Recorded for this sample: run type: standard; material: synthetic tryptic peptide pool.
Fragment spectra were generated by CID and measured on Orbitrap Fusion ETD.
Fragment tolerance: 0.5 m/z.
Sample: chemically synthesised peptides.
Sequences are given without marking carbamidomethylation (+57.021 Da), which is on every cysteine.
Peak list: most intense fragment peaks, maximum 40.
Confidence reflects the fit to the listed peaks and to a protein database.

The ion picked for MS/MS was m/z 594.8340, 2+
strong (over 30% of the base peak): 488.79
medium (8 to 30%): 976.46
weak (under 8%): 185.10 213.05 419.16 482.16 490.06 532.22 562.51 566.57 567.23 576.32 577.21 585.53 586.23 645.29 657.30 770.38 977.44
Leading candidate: LVPYALLDER
ID confidence: 90%
Precursor mass error: -1.3 ppm | Explained intensity: 84% | Cleavages seen: 3 of 9 | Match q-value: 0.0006 | Measured neutral mass: 1187.653 Da | Order taken from the database: L1-V2, P3-L6, D8-R10
Ions assigned:
419.16 y(3)
532.22 y(4)
976.46 y(8)
488.79 y(8)²⁺
213.05 b(2)
657.30 b(6)
770.38 b(7)
185.10 a(2)
977.44 y(8) isotope